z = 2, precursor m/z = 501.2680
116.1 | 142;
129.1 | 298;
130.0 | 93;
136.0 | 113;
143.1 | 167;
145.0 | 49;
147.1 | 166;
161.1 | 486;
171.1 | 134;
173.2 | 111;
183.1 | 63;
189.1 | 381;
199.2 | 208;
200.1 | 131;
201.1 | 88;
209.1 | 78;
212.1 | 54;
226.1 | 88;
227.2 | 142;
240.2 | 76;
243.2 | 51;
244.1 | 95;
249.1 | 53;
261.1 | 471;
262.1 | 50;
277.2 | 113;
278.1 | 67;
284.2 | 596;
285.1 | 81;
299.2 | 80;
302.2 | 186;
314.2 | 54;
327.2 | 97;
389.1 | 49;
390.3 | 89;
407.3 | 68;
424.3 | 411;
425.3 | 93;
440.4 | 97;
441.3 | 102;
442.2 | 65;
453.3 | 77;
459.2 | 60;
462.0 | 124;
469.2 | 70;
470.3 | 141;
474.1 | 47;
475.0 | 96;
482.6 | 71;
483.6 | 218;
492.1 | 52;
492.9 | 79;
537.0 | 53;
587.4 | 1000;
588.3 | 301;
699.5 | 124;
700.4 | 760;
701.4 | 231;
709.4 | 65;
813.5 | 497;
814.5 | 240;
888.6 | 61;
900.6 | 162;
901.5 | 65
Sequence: TSLIYYNK
Certainty: 0.99
Modified residues: none | Elemental formula: C47H72N10O14 | Calculated monoisotopic mass: 1000.5229 Da | Bond coverage: 7 of 7 | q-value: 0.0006 | Protein match: Histidinol dehydrogenase (hisD, B8I5V0) | Organism: Ruminiclostridium cellulolyticum | Order taken from the database: none
Peak annotations:
129.1 → y1-H2O
136.0 → Imm-Y
147.1 → y1
161.1 → a2
171.1 → b2-H2O
189.1 → b2
243.2 → y2-H2O
244.1 → y2-NH3
261.1 → y2
284.2 → b3-H2O
302.2 → b3
424.3 → y3
425.3 → y3 13C
587.4 → y4
588.3 → y4 13C
700.4 → y5
701.4 → y5 13C
813.5 → y6
814.5 → y6 13C
900.6 → y7
901.5 → y7 13C

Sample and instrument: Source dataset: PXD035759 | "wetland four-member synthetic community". Sample details: organism: Ruminiclostridium cellulolyticum + Desulfovibrio vulgaris + Methanospirillum hungatei + Methanosaeta concilii; strain: H10 + Hildenborough + JF-1 + GP6; material: cells (quad-culture cell pellet); medium: modified VM medium with 10 g/L cellulose. Proteolytic enzyme: trypsin. The peptide ions were fragmented by HCD; the mass spectrometer was LTQ Orbitrap Elite. The fragment scans are low resolution (about ±0.5 m/z).